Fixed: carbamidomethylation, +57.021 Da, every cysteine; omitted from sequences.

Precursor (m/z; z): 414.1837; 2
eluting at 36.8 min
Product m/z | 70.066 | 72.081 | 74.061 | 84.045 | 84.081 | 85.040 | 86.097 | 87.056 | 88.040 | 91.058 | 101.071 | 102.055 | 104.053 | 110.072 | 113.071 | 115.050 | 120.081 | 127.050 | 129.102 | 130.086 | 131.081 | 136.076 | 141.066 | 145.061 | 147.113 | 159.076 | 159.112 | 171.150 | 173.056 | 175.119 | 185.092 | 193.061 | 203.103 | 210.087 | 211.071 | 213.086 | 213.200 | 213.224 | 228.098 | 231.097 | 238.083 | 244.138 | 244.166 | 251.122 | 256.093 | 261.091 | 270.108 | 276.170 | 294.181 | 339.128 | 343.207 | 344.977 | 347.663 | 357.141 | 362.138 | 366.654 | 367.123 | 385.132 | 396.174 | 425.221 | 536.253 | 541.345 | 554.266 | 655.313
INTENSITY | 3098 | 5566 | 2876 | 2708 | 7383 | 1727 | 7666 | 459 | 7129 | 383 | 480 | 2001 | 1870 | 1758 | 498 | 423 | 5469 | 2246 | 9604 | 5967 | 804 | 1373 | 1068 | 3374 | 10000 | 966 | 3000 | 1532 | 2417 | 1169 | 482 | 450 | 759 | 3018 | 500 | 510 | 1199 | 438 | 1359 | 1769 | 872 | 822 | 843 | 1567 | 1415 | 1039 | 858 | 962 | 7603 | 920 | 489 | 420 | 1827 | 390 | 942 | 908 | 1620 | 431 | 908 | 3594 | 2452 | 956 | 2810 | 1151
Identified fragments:
147.113  y(1)
129.102  y(1)-H2O
294.181  y(2)
84.081  K-NH3 immonium
88.040  a(1)
130.086  y(1)-NH3
120.081  F immonium
425.221  y(3)
145.061  a(2)
74.061  T immonium
554.266  y(4)
84.045  E-H2O immonium
536.253  y(4)-H2O
173.056  b(2)
102.055  E immonium
104.053  M immonium
347.663  y(6)-H2O++
231.097  int(TE)
256.093  b(3)-H2O
655.313  y(5)
141.066  int(GT-H2O)
261.091  int(EM)
159.076  int(GT)
276.170  y(2)-H2O
362.138  int(TEM)
131.081  int(GT-CO)
203.103  int(TE-CO)
213.086  int(TE-H2O)
385.132  b(4)-H2O
Best hit: DGTEMFK
Estimated probability: 99%
Also possible: none
Mods: none
Elemental formula: C35H54N8O13S
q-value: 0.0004
Source protein: Cystatin domain-containing protein (DPMN_051146, A0A9D4CI23)
Species: Dreissena polymorpha
Order not fixed by the main ion series: D1-G2

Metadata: Organism of origin: Dreissena polymorpha. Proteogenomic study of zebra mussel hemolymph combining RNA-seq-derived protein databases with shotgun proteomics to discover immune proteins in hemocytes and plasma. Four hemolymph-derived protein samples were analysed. For digestion, trypsin was used. MS/MS acquired on Q Exactive.